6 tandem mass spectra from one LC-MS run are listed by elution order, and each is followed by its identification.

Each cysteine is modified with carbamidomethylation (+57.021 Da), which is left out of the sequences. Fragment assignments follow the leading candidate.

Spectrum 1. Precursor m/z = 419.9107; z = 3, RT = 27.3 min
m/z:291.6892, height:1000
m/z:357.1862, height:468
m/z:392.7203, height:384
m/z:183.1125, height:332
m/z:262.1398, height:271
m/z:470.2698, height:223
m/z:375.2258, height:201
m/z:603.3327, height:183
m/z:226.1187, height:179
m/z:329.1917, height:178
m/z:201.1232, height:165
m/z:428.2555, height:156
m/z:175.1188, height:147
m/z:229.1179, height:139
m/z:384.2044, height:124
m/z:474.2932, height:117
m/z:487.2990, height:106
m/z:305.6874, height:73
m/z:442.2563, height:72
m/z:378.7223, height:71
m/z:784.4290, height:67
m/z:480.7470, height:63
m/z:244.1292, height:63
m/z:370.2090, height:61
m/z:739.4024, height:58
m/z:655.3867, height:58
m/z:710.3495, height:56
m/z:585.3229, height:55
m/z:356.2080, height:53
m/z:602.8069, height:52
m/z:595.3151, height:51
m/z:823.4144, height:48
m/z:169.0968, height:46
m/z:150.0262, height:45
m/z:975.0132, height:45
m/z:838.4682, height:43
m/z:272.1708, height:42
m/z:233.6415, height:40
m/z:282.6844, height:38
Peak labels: 375.2258: y(3) +VEK, 474.2932: y(4) +V, 603.3327: y(5) +E, 655.3867: b(6), 784.4290: b(7) +E, 392.7203: b(7)²⁺, 442.2563: b(8)²⁺ +V, 585.3229: y(5)-H2O, 384.2044: b(7)-NH3²⁺
Peptide call: RNTVLAEVVEK
Estimated probability: 90%
Lower-ranked matches: none
Mods: none; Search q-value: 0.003

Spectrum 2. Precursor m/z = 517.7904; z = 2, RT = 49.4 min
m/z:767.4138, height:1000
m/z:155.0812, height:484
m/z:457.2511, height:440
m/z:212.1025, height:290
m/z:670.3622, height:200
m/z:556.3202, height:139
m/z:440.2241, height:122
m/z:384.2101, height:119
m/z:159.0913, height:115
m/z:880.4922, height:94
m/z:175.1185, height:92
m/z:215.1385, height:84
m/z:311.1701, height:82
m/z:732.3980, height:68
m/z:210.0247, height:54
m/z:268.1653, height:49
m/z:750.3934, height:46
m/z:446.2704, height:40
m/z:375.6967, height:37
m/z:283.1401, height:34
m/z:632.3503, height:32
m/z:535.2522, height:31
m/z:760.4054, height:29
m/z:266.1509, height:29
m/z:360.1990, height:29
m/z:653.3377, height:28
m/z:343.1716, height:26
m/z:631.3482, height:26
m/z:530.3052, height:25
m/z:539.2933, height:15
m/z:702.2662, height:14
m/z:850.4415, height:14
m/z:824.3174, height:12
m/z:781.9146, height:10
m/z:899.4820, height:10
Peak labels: 175.1185: y(1) +R, 360.1990: y(3) +NA, 457.2511: y(4) +P, 556.3202: y(5) +V, 670.3622: y(6) +N, 767.4138: y(7) +P, 384.2101: y(7)²⁺, 880.4922: y(8) +L, 155.0812: b(2) +GP, 268.1653: b(3) +L, 343.1716: y(3)-NH3, 440.2241: y(4)-NH3, 539.2933: y(5)-NH3, 653.3377: y(6)-NH3, 750.3934: y(7)-NH3, 375.6967: y(7)-NH3²⁺, 212.1025: internal PN, 283.1401: internal PNA, 311.1701: internal PNV
Peptide call: GPLPNVPNAR
Estimated probability: 99%
Lower-ranked matches: none
Mods: none; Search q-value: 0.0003; Source protein: Complement factor H (cfhl5, A0ABM3CBB4); Position in protein: 42-51

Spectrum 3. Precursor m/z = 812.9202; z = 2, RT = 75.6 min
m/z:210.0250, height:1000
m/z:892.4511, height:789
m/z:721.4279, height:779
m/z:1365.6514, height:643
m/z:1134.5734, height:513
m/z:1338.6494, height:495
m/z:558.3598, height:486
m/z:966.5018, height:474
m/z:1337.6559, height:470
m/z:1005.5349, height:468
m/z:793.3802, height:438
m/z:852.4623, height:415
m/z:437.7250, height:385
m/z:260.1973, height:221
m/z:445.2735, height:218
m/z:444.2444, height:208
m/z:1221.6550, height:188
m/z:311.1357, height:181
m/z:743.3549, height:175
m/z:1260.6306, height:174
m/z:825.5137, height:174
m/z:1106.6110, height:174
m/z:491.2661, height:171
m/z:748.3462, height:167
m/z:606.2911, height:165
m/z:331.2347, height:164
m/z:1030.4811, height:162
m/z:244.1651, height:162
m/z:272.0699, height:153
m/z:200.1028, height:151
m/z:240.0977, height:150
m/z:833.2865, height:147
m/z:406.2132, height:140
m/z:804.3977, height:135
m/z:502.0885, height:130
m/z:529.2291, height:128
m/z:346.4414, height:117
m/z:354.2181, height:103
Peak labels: 260.1973: y(2) +IK, 331.2347: y(3) +A, 491.2661: y(4) +C, 793.3802: b(7), 892.4511: b(8) +V, 1005.5349: b(9) +L, 1134.5734: b(10) +E, 1365.6514: b(12) +CA, 437.7250: b(8)-H2O²⁺, 1337.6559: a(12), 804.3977: precursor-NH3²⁺, 1338.6494: a(12) 13C
Peptide call: REYSVGTVLECAIK
Estimated probability: 90%
Lower-ranked matches: none
Mods: only the fixed ones; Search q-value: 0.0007; Source protein: Plasminogen (plg, A0A1S3S8H0); Position in protein: 38-51

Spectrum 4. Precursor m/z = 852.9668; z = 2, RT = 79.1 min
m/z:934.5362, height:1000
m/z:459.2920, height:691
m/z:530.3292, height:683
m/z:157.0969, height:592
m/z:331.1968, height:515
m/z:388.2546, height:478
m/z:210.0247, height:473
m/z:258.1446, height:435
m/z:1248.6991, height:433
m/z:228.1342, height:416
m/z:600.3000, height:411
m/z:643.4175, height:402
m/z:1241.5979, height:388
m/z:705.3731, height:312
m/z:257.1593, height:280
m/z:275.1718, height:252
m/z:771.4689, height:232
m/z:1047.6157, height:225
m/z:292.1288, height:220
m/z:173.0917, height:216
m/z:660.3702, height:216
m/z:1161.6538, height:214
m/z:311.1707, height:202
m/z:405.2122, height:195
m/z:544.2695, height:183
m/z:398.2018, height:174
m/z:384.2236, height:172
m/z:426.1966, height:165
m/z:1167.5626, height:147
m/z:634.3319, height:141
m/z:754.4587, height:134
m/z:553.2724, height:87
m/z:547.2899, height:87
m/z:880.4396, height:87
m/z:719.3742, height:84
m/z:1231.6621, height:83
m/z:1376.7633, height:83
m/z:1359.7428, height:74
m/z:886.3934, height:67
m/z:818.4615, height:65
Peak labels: 275.1718: y(2) +QK, 388.2546: y(3) +L, 459.2920: y(4) +A, 530.3292: y(5) +A, 643.4175: y(6) +I, 771.4689: y(7) +Q, 934.5362: y(8) +Y, 1047.6157: y(9) +I, 1161.6538: y(10) +N, 1248.6991: y(11) +S, 1376.7633: y(12) +Q, 157.0969: b(2) +GV, 228.1342: b(3) +A, 544.2695: b(6) +TQS, 257.1593: y(2)-H2O, 258.1446: y(2)-NH3, 1231.6621: y(11)-NH3, 1359.7428: y(12)-NH3, 311.1707: b(4)-H2O, 173.0917: internal AT, 292.1288: internal YQ, 384.2236: internal QIAA, 405.2122: internal IYQ
Peptide call: GVATQSNIYQIAALQK
Estimated probability: 99%
Lower-ranked matches: none
Mods: none; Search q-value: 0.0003; Source protein: Leucine-rich repeat-containing protein DDB_G0290503 isoform X1 (LOC106569441, A0ABM3CUI0); Position in protein: 560-575

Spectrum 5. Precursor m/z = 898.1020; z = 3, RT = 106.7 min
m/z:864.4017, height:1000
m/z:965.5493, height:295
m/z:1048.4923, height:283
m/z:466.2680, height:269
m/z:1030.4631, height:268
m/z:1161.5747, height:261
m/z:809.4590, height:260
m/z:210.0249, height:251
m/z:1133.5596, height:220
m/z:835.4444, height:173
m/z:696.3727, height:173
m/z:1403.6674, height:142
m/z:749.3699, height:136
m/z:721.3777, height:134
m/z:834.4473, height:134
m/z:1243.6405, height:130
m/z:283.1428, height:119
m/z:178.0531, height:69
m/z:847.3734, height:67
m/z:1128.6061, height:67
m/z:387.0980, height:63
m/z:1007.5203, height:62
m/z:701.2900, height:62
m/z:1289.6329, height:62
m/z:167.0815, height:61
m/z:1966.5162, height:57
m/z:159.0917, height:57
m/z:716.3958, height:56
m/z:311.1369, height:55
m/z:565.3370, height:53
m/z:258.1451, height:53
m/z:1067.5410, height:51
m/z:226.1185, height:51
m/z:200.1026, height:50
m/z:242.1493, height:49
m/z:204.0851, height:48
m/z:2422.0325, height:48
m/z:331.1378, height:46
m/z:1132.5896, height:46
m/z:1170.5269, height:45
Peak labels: 466.2680: y(4), 565.3370: y(5) +V, 696.3727: y(6) +M, 809.4590: y(7) +I, 965.5493: y(9) +GV, 1128.6061: y(10) +Y, 1243.6405: y(11) +D, 1403.6674: y(12) +C, 749.3699: b(6), 864.4017: b(7) +D, 1048.4923: b(9) +PS, 1161.5747: b(10) +L, 1289.6329: b(11) +Q, 847.3734: b(7)-NH3, 1030.4631: b(9)-H2O, 721.3777: a(6), 242.1493: internal LQ, 701.2900: internal PSLQCD
Peptide call: RFLTCADPSLQCDYGVIMVYGVK
Estimated probability: 99%
Lower-ranked matches: none
Mods: only the fixed ones; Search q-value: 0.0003; Source protein: L-rhamnose-binding lectin CSL1 isoform X1 (LOC106608489, A0A1S3SC33); Position in protein: 41-63

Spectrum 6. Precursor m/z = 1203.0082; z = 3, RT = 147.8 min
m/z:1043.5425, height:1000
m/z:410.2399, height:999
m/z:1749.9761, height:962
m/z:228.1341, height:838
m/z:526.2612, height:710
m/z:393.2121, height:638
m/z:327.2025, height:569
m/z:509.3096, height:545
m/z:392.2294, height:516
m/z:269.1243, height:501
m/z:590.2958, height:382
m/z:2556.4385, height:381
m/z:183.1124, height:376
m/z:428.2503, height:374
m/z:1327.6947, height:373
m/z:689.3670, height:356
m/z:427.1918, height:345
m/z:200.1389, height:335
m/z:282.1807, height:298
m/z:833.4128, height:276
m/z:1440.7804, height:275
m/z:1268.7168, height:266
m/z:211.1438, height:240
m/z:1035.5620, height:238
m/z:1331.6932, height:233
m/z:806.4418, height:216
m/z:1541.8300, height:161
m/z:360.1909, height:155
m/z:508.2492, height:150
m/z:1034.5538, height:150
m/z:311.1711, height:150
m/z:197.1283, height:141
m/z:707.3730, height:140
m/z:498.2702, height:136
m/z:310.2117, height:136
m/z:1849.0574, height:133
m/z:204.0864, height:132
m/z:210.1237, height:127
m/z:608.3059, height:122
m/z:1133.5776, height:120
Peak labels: 833.4128: y(7), 1043.5425: y(9) +PI, 1327.6947: y(12) +GNI, 1440.7804: y(13) +I, 1749.9761: y(16) +PLV, 1849.0574: y(17) +V, 228.1341: b(2) +QV, 327.2025: b(3) +V, 428.2503: b(4) +T, 393.2121: y(3)-H2O, 210.1237: b(2)-H2O, 410.2399: b(4)-H2O, 509.3096: b(5)-H2O, 1034.5538: b(11)-H2O, 200.1389: a(2), 197.1283: internal VP, 211.1438: internal PL, 269.1243: internal PGN, 310.2117: internal VPL, 360.1909: internal PVY, 427.1918: internal PGNSA, 526.2612: internal PGNSAV, 608.3059: internal PVYFT, 707.3730: internal PVYFTV
Peptide call: QVVTVPGNSAVPVYFTVVPLVIGNIPIHVDAYTK
Estimated probability: 90%
Lower-ranked matches: none
Mods: none; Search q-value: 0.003; Source protein: Complement C4 (LOC106612870, A0A1S3T028); Position in protein: 884-917

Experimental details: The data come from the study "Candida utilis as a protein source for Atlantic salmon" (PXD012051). Organism: Salmo salar. The sample: material: blood plasma. Digested with trypsin. Instrument: Q Exactive.